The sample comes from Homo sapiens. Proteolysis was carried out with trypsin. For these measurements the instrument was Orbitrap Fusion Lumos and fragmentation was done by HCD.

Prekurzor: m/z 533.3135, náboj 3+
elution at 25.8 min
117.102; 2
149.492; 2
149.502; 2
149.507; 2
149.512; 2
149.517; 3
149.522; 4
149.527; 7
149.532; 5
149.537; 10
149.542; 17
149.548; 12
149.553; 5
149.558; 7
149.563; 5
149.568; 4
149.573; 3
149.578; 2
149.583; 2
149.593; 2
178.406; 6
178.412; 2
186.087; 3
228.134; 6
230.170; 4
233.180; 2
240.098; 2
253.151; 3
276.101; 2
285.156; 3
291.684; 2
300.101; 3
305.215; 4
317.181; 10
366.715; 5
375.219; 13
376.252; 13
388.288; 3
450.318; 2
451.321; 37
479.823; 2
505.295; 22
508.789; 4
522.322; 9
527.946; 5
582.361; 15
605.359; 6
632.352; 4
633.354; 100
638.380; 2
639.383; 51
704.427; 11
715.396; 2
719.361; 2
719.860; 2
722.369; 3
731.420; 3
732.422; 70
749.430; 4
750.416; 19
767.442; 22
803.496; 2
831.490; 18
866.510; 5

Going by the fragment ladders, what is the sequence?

Precursor m/z 533.3135, charge 3+, neutral mass 1596.919 Da.

y series, read from the C-terminus, starting from water plus a proton (19.018):
y1 451.321: +432.303 = K(+304.21)
y2 582.361: +131.040 = M
y3 639.383: +57.022 = G
y4 767.442: +128.059 = Q
y5 866.510: +99.068 = V
From the final y ion to the full peptide (MH+): 731.42 = residues left unassigned

The b ladder begins at 1.007 (a proton) and is read from the N-terminus:
b1 376.252: +375.245 = A with the terminal +304.21
b2 505.295: +129.043 = E
b3 633.354: +128.059 = Q
b4 732.422: +99.068 = V
b5 831.490: +99.068 = V

Match: [TMTpro]-AEQVVQGMK[TMTpro], calculated mass 1596.915 Da.

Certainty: near certain
Peak assignments:
QG internal	186.087
QV internal	228.134
VQG internal	285.156
y2²⁺	291.684
whole tag	305.215
b1	376.252
y1	451.321
b2	505.295
y2	582.361
a3	605.359
b3	633.354
y3	639.383
a4	704.427
b4-NH3	715.396
b4	732.422
y4-H2O	749.430
y4-NH3	750.416
y4	767.442
a5	803.496
b5	831.490
y5	866.510